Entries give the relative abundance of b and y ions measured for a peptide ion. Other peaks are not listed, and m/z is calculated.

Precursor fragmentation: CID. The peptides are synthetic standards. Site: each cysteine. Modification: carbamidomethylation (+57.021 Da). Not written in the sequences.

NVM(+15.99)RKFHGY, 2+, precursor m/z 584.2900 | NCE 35
182.081 1 y1+
214.119 1 b2+
239.103 2 y2+
259.131 1 b4++
326.166 1 y5++
376.162 25 y3+
465.242 100 b7++
477.734 16 y7++
493.753 39 b8++
517.255 6 b4+
523.230 19 y4+
527.269 5 y8++
645.350 10 b5+
651.325 4 y5+
792.419 19 b6+
807.426 3 y6+
929.477 4 b7+
954.461 5 y7+

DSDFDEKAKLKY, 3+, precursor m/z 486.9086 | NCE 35
182.081 3 y1+
203.066 6 b2+
212.134 1 y3++
276.181 1 y4++
310.176 1 y2+
311.700 1 y5++
318.093 3 b3+
375.747 6 y6++
423.260 2 y3+
440.269 14 y7++
454.685 1 b8++
465.162 2 b4+
497.782 8 y8++
518.733 1 b9++
551.355 1 y4+
571.316 49 y9++
575.275 1 b10++
580.189 2 b5+
622.392 2 y5+
628.830 100 y10++
639.322 14 b11++
672.346 6 y11++
709.231 1 b6+
750.487 1 y6+
837.326 1 b7+
879.530 1 y7+
908.363 1 b8+
994.557 1 y8+
1036.458 1 b9+
1141.625 1 y9+
1149.542 1 b10+

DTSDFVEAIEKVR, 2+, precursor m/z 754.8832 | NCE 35
217.082 3 b2+
274.187 4 y2+
304.114 2 b3+
358.227 2 y6++
402.282 26 y3+
419.141 11 b4+
422.748 21 y7++
472.282 3 y8++
531.325 53 y4+
545.816 45 y9++
566.209 23 b5+
603.330 9 y10++
618.293 43 b11++
644.409 98 y5+
646.846 34 y11++
665.278 19 b6+
697.370 100 y12++
715.446 63 y6+
794.320 10 b7+
844.489 99 y7+
865.357 61 b8+
943.557 50 y8+
978.441 27 b9+
1090.625 14 y9+
1107.484 7 b10+
1205.652 7 y10+
1235.579 7 b11+
1292.684 7 y11+
1334.647 13 b12+

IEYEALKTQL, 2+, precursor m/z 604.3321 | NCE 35
243.134 47 b2+
260.160 5 y2+
301.697 1 y5++
361.208 28 y3+
406.197 15 b3+
424.232 2 b7++
474.755 12 b8++
483.269 45 y8++
489.303 86 y4+
535.240 22 b4+
538.785 82 b9++
547.790 4 y9++
606.277 1 b5+
673.424 43 y6+
719.361 80 b6+
802.467 28 y7+
847.456 22 b7+
948.504 26 b8+
965.530 100 y8+
1076.562 17 b9+
1094.573 3 y9+

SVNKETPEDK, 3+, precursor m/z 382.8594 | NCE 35
147.113 6 y1+
187.108 25 b2+
196.095 1 y3++
215.126 1 b4++
244.621 36 y4++
262.140 6 y2+
279.648 4 b5++
295.145 5 y5++
301.151 2 b3+
330.172 34 b6++
359.666 7 y6++
391.182 2 y3+
423.714 3 y7++
429.246 4 b4+
480.735 100 y8++
488.235 55 y4+
500.733 6 b9++
530.269 6 y9++
558.288 5 b5+
589.283 5 y5+
659.336 15 b6+
718.325 1 y6+
756.389 1 b7+
885.431 1 b8+